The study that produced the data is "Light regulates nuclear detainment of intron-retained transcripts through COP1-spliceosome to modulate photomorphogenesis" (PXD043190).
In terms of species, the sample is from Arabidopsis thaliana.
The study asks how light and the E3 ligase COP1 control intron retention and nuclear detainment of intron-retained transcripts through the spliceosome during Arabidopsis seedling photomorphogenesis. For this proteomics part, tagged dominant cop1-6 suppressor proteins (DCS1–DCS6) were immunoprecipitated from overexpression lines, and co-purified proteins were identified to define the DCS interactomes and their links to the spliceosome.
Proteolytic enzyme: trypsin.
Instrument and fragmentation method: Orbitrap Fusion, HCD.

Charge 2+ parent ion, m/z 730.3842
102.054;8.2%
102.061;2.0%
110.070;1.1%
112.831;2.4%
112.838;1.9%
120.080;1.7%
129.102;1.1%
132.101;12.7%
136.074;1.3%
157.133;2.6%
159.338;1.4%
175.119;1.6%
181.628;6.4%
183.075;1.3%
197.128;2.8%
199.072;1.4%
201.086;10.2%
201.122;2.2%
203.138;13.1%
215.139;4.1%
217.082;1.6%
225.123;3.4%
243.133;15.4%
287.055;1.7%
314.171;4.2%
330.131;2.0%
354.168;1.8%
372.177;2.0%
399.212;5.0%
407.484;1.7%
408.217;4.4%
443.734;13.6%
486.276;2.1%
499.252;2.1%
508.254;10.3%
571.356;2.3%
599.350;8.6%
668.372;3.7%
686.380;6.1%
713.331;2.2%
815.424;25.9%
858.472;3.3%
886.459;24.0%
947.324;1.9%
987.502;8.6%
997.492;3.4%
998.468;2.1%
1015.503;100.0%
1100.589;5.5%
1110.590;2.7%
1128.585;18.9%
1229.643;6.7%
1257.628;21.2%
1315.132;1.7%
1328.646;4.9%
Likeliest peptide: RLESLSEAELEAL, very high
Mods: none
Formula: C62H106N16O24
Calculated monoisotopic mass: 1458.7566 Da
Matched intensity: 86%
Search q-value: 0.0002
Termini: one end was not made by the enzyme
Peak annotations: 1015.503 is b9 | 815.424 is b7 | 886.459 is b8 | 1257.628 is b11 | 1128.585 is b10 | 243.133 is internal-LE | 443.734 is b8²⁺ | 203.138 is y2 | 132.101 is y1 | 508.254 is b9²⁺ | 201.086 is internal-EA | 987.502 is a9 | 599.350 is b5 | 102.054 is immonium E | 686.380 is b6 | 1100.589 is a10 | 399.212 is b7-H2O²⁺ | 408.217 is b7²⁺ | 314.171 is y3-H2O | 215.139 is internal-LE-CO | 668.372 is b6-H2O | 997.492 is b9-H2O | 225.123 is internal-LE-H2O | 571.356 is a5 | 201.122 is internal-SL | 499.252 is b9-H2O²⁺ | 998.468 is b9-NH3 | 372.177 is internal-ELE | 330.131 is internal-EAE | 217.082 is internal-ES | 199.072 is internal-ES-H2O | 183.075 is internal-EA-H2O